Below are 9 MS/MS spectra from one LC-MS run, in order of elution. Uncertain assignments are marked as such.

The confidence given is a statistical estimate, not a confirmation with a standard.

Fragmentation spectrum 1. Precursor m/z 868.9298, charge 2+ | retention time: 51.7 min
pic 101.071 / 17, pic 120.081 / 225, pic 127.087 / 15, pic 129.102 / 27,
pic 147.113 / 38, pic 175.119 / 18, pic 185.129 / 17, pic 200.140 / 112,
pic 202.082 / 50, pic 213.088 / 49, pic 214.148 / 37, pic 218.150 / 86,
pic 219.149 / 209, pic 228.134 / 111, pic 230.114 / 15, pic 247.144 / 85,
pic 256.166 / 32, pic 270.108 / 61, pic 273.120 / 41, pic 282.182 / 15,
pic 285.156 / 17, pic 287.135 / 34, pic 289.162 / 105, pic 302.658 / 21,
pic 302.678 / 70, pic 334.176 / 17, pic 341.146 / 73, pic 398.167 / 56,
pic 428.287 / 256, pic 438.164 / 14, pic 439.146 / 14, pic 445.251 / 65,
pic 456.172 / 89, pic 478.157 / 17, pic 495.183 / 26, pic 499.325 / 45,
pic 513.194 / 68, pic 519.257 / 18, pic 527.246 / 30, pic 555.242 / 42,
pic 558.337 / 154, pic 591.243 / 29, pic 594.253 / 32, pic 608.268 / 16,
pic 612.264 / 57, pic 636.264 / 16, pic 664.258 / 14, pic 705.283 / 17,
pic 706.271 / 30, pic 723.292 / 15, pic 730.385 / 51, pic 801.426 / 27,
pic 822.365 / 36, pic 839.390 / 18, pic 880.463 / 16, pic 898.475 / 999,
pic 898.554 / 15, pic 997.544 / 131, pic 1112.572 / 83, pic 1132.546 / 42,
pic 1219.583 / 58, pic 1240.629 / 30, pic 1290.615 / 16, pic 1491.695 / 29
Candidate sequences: {"NLGPDQDVPAGDIGVGGR": "75%"}
Measured neutral mass: 1735.845 Da
Marked peaks: 175.119 = y1; 289.162 = y3; 445.251 = y5; 558.337 = y6; 730.385 = y8; 801.426 = y9; 898.475 = y10; 997.544 = y11; 1112.572 = y12; 1240.629 = y13; 228.134 = b2; 285.156 = b3; 839.390 = b8; 880.463 = y10-H2O; 608.268 = b6-NH3; 723.292 = b7-NH3; 822.365 = b8-NH3; 200.140 = a2; 213.088 = internal PD; 270.108 = internal GPD; 341.146 = internal PDQ; 398.167 = internal GPDQ; 456.172 = internal PDQD; 555.242 = internal PDQDV; 101.071 = immonium Q

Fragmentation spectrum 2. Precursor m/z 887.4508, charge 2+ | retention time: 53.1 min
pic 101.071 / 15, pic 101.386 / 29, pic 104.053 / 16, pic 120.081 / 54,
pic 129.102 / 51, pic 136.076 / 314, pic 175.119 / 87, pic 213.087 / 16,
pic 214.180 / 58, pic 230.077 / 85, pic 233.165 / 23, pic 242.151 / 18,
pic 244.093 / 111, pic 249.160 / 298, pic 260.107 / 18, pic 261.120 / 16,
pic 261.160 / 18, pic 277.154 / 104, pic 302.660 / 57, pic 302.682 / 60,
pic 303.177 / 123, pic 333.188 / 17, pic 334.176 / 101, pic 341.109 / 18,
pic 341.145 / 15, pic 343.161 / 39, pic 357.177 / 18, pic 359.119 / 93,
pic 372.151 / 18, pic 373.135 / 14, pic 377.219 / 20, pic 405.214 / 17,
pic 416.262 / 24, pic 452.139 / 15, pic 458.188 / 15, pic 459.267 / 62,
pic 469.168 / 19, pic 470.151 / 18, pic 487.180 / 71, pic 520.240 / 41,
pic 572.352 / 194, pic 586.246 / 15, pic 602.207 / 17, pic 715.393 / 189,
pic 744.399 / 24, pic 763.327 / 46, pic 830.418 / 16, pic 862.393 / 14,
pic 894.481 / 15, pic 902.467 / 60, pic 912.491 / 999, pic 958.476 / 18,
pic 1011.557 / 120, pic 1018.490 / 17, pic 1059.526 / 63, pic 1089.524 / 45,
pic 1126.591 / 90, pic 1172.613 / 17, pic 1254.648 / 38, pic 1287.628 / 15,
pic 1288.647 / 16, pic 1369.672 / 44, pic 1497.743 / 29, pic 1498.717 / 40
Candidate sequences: {"YIGPDTDVPAGDIGVGAR at M+1": "99%"}
Chemical formula: C77H121N21O27
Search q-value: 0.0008
Measured neutral mass: 1772.887 Da (M+1 peak)
Marked peaks: 175.119 = y1; 303.177 = y3; 459.267 = y5; 572.352 = y6; 744.399 = y8; 912.491 = y10; 1011.557 = y11; 1126.591 = y12; 277.154 = b2; 334.176 = b3; 894.481 = y10-H2O; 249.160 = a2; 213.087 = internal PD; 244.093 = internal AGD; 341.145 = internal PAGD; 343.161 = internal GDIG; 357.177 = internal AGDI; 136.076 = immonium Y

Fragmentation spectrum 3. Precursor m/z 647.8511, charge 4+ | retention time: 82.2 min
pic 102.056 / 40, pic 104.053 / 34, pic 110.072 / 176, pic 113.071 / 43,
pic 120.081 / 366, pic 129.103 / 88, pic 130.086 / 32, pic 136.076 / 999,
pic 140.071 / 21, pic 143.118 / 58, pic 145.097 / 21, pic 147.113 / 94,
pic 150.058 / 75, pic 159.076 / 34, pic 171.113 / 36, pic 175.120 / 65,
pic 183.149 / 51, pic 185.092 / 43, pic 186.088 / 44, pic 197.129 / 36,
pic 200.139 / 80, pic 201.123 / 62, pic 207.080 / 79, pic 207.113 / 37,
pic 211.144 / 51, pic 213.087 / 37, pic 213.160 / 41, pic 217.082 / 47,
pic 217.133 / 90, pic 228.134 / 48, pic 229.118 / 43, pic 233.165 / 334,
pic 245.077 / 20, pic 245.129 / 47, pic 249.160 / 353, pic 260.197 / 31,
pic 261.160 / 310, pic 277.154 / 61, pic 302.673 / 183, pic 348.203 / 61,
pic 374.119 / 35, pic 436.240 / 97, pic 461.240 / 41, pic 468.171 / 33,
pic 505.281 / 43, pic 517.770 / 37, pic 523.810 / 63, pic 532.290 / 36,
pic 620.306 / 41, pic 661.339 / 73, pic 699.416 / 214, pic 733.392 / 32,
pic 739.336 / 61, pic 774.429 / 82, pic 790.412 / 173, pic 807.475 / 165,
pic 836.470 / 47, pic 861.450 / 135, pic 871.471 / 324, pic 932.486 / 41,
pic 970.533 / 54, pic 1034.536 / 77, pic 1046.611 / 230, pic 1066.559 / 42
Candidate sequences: {"YLPFGKASGTSFN[+0.9840]AVPLHPNTVLR at M+1": "60%", "YLPFGKASGTSFNAVPLHPNTVLR at M+2": "20%"}
Either deamidation, or the instrument picked a heavier isotope.
Measured neutral mass: 2587.375 Da (M+1 peak)
Marked peaks for the first candidate: 175.120 = y1; 699.416 = y6; 836.470 = y7; 1046.611 = y9; 523.810 = y9++; 277.154 = b2; 461.240 = b9++; 932.486 = y18-H2O++; 620.306 = b12-NH3++; 249.160 = a2; 143.118 = internal AV-CO; 159.076 = internal AS; 171.113 = internal AV; 183.149 = internal LP-CO; 197.129 = internal VP; 200.139 = internal KA; 201.123 = internal TV; 211.144 = internal LP; 213.160 = internal VL; 217.133 = internal PF-CO; 245.129 = internal PF; 348.203 = internal PLH; 110.072 = immonium H; 120.081 = immonium F; 136.076 = immonium Y

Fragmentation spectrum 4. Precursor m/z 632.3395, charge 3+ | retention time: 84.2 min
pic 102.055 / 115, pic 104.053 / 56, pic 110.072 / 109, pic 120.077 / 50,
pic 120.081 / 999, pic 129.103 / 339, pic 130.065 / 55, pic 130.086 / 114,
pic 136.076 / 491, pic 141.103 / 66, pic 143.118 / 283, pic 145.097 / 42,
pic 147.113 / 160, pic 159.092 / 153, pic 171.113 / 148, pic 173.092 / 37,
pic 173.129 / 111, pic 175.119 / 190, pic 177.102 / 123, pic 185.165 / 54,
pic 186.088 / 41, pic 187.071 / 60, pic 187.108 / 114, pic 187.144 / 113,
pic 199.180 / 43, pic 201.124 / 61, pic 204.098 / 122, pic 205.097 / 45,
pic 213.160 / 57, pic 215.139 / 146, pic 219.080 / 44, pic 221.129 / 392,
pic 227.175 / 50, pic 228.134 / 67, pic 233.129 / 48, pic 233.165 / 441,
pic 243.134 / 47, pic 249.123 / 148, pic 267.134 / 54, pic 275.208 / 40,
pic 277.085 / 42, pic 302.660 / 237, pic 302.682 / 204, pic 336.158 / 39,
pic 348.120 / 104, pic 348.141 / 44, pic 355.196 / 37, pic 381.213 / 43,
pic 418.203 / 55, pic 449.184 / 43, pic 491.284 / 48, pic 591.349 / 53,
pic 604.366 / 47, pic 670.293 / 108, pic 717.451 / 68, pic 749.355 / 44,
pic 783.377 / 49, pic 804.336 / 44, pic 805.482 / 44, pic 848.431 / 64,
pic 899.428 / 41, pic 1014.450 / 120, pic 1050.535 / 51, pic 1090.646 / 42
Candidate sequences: {"M[+15.9949]EAVLEN[+0.9840]PYILLTDKK at M+1": "60%", "M[+15.9949]EAVLENPYILLTDKK at M+2": "30%"}
Either deamidation, or the instrument picked a heavier isotope.
Measured neutral mass: 1893.997 Da (M+1 peak)
Marked peaks for the first candidate: 147.113 = y1; 275.208 = y2; 491.284 = y4; 604.366 = y5; 302.682 = y5++; 717.451 = y6; 1090.646 = y9; 277.085 = b2; 348.120 = b3; 804.336 = b7; 129.103 = y1-H2O; 130.086 = y1-NH3; 187.108 = y3-NH3++; 102.055 = immonium E; 104.053 = immonium M; 136.076 = immonium Y

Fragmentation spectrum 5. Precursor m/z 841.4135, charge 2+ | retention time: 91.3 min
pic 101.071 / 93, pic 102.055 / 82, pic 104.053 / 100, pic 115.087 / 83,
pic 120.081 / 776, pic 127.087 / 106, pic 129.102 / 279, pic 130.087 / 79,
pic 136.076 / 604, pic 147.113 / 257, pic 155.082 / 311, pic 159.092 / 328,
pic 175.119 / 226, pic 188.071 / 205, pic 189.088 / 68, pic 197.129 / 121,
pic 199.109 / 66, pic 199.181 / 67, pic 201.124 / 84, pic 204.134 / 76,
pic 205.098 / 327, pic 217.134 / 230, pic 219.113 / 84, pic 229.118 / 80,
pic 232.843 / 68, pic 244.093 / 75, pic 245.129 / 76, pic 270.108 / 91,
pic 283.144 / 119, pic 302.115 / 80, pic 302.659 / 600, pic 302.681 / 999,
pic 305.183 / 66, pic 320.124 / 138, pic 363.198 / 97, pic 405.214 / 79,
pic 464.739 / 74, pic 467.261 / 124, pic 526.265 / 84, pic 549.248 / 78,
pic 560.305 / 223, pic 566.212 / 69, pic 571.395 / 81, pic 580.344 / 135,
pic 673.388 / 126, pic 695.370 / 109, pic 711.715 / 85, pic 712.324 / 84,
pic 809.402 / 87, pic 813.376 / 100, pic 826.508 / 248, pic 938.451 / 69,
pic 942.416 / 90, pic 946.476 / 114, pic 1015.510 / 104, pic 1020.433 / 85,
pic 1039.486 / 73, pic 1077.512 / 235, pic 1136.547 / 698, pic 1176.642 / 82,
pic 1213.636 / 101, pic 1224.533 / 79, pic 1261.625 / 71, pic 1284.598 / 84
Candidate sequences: {"VGSGPFPTELFDETGK at M+1": "99%"}
Chemical formula: C76H113N17O26
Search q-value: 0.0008
Measured neutral mass: 1680.812 Da (M+1 peak)
Marked peaks: 147.113 = y1; 204.134 = y2; 305.183 = y3; 549.248 = y5; 809.402 = y7; 938.451 = y8; 1039.486 = y9; 1136.547 = y10; 130.087 = y1-NH3; 283.144 = b4-H2O; 129.102 = a2; 102.055 = immonium E; 120.081 = immonium F

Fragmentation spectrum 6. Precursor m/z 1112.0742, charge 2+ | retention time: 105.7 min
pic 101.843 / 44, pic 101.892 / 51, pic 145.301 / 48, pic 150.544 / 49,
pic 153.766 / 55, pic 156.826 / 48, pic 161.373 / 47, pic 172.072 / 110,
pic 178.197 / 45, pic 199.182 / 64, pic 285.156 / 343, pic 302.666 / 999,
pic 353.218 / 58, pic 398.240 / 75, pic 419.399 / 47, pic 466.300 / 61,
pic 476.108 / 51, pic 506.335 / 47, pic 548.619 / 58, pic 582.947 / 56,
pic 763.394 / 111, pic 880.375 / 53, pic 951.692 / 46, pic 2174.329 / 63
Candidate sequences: {"GNLLLIDSGANYLDGTTDITR at M+1": "60%"}
Measured neutral mass: 2222.134 Da (M+1 peak)
Marked peaks: 763.394 = y7; 172.072 = b2; 285.156 = b3; 398.240 = b4

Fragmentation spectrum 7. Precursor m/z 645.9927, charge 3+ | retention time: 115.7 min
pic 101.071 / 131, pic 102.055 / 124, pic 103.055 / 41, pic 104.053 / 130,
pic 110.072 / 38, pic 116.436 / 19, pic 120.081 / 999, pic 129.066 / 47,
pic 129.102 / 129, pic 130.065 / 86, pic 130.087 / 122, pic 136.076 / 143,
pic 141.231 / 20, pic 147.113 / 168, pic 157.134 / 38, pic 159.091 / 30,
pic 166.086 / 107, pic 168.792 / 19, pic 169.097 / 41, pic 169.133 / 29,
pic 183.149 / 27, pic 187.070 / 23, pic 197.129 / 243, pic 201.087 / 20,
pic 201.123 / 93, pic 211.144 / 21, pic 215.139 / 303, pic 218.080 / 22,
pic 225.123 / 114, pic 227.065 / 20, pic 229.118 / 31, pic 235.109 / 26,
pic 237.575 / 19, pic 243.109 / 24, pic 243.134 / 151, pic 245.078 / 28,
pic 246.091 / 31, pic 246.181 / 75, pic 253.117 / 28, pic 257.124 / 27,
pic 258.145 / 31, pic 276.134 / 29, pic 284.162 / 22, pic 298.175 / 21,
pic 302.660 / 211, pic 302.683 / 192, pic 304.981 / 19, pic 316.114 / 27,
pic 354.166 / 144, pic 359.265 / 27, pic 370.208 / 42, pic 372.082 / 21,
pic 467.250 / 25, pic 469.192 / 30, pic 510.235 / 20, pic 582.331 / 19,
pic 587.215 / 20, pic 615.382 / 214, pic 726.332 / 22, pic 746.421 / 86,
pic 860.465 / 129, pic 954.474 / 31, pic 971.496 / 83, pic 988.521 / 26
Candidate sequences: {"EIELEDAFQNMGAQLVK at M+1": "99%"}
Chemical formula: C84H135N21O29S
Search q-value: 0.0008
Measured neutral mass: 1934.956 Da (M+1 peak)
Marked peaks: 147.113 = y1; 246.181 = y2; 359.265 = y3; 615.382 = y6; 746.421 = y7; 860.465 = y8; 988.521 = y9; 243.134 = b2; 129.102 = y1-H2O; 130.087 = y1-NH3; 971.496 = y9-NH3; 225.123 = b2-H2O; 354.166 = b3-H2O; 467.250 = b4-H2O; 102.055 = a1; 215.139 = a2; 129.066 = internal GA; 187.070 = internal DA; 227.065 = internal ED-H2O; 243.109 = internal QN; 245.078 = internal ED; 246.091 = internal NM; 257.124 = internal GAQ; 276.134 = internal FQ; 316.114 = internal EDA; 370.208 = internal GAQL; 101.071 = immonium Q; 104.053 = immonium M; 120.081 = immonium F

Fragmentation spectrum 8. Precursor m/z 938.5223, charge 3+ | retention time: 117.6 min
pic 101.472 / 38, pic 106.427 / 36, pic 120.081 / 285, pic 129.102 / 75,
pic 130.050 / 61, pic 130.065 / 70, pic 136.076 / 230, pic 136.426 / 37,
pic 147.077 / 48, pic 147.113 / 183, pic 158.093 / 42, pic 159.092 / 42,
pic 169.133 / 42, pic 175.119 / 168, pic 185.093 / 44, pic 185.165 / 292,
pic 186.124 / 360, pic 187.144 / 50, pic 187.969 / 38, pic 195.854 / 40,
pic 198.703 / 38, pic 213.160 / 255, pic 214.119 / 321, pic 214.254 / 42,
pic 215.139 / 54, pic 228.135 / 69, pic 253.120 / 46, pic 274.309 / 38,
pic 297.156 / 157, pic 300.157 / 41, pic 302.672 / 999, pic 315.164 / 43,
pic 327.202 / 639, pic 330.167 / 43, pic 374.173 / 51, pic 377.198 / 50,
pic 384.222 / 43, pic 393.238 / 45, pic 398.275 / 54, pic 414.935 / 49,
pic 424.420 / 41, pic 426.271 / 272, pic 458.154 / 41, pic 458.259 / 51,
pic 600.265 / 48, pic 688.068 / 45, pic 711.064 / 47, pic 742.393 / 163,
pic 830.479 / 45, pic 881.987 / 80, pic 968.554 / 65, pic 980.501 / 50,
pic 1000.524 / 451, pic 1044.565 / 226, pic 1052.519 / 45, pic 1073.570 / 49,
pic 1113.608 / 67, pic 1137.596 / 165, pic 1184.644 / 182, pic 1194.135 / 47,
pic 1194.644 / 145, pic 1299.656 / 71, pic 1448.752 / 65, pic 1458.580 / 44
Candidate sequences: {"VINVLGEPIDGRGPIQGELLPMPLER at M+1": "90%"}
Chemical formula: C125H210N34O37S
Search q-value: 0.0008
Measured neutral mass: 2812.545 Da (M+1 peak)
Marked peaks: 175.119 = y1; 742.393 = y6; 968.554 = y8; 881.987 = y16++; 1044.565 = y19++; 1137.596 = y21++; 1194.135 = y22++; 213.160 = b2; 327.202 = b3; 426.271 = b4; 158.093 = y1-NH3; 185.165 = a2; 398.275 = a4; 300.157 = internal LGE; 384.222 = internal NVLG; 1194.644 = y22++ isotope

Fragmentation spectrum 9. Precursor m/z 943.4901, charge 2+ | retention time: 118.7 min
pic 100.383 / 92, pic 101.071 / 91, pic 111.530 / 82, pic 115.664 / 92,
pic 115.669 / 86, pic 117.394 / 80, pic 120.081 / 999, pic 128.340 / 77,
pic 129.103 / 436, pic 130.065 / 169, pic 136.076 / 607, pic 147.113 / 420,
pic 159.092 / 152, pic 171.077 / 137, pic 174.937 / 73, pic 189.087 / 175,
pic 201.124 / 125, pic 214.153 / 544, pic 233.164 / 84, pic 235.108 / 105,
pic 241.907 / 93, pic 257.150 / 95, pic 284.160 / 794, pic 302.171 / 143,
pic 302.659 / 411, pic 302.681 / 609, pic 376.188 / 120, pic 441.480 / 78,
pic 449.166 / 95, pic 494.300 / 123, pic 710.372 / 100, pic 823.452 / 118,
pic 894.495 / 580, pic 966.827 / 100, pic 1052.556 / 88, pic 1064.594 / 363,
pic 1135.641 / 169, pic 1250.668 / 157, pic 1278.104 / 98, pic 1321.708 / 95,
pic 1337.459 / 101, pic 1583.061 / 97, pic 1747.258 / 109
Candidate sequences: {"TSIFDADAGIALTDTFVK at M+1": "99%"}
Chemical formula: C85H133N19O29
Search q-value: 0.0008
Measured neutral mass: 1884.966 Da (M+1 peak)
Marked peaks: 147.113 = y1; 494.300 = y4; 710.372 = y6; 823.452 = y7; 894.495 = y8; 1064.594 = y10; 1135.641 = y11; 1250.668 = y12; 1321.708 = y13; 189.087 = b2; 302.171 = b3; 129.103 = y1-H2O; 171.077 = b2-H2O; 284.160 = b3-H2O; 201.124 = internal SI; 376.188 = internal IFD; 449.166 = internal FDAD; 120.081 = immonium F

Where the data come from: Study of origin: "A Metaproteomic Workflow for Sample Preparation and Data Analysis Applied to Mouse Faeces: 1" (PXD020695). Sample conditions: organism: mouse gut metagenome; material: faeces. The digestion used trypsin. Acquisition: HCD on Q Exactive HF.